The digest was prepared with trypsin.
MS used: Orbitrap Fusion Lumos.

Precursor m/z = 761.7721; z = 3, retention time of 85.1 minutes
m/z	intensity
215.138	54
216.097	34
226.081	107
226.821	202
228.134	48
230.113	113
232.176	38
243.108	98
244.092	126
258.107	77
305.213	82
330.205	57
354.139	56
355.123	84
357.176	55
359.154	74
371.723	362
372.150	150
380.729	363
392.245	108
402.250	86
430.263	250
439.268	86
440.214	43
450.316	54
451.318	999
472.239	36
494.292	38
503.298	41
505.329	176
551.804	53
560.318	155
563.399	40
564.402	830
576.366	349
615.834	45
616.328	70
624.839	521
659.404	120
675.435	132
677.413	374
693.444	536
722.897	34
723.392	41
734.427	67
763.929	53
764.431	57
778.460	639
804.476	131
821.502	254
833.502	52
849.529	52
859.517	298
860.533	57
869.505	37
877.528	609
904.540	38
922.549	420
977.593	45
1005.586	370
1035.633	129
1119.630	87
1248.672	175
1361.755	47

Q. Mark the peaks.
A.
  215.138 internal-LT
  216.097 internal-NE-28
  226.081 internal-NE-18
  228.134 internal-VQ
  230.113 internal-TQ
  243.108 internal-QN
  244.092 internal-NE
  258.107 internal-QE
  305.213 cleaved tag
  354.139 internal-QNE-18
  357.176 internal-NEL
  359.154 internal-TQE
  372.150 internal-QNE
  392.245 b1
  402.250 y4-18^2
  451.318 y1
  472.239 internal-ELTQ
  505.329 b2
  564.402 y2
  576.366 b3
  659.404 b4-18
  675.435 y3-18
  677.413 b4
  693.444 y3
  778.460 b5
  804.476 y4-17
  821.502 y4
  849.529 a6
  859.517 b6-18
  877.528 b6
  904.540 y5-18
  922.549 y5
  977.593 a7
  1005.586 b7
  1035.633 y6
  1119.630 b8
  1248.672 b9
  1361.755 b10

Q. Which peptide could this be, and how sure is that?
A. [TMTpro]-SLATTVQNELTQELK[TMTpro] (confidence 99%)

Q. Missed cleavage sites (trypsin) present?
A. No missed cleavages.